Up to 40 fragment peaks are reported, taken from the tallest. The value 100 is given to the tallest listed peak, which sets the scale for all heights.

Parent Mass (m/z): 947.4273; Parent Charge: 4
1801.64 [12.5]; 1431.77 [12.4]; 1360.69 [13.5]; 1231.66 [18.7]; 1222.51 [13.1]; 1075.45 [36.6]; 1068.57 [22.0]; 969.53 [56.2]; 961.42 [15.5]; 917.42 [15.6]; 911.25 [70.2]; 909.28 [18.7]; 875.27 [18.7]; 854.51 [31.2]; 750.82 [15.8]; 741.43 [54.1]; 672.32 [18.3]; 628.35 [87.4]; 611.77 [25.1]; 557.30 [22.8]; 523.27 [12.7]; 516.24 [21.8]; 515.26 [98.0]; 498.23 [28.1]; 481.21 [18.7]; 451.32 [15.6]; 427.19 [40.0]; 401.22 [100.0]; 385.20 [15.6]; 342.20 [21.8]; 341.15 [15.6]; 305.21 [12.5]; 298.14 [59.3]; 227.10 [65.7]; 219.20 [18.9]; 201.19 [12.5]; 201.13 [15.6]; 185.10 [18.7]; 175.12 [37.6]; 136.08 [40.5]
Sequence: (+304.21)-HDDSSDNFC(+45.99)EADDIQSPEAEYVDLLLNPER (confidence 0.99)
Molecular formula: C152[13C]7H240N41[15N]O61S2; Calculated mass: 3785.6616 Da; Intensity explained: 73%; Bonds covered: 16 of 29; Protein's organism: Homo sapiens; Neutral mass: 3785.680 Da
Annotation:
y3	401.22
y4	515.26
y5	628.35
int PE	227.10
int PEA	298.14
y8	969.53
y6	741.43
imm. Y	136.08
int PEAE	427.19
y1	175.12
b7	1075.45
y7	854.51
y4-NH3	498.23
b8^2+	611.77
b2	557.30
b6^2+	481.21
y10	1231.66
b3	672.32
b6	961.42
y11	1360.69
b8	1222.51
b13	1801.64
y12	1431.77

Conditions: The sample originates from Homo sapiens. Cell lysate proteins digested and fractionated (apparently cation exchange, CEX fractions); 85 min LC gradient on a TripleTOF 5600. Digestion protease: trypsin. The peptides were measured on TripleTOF 5600.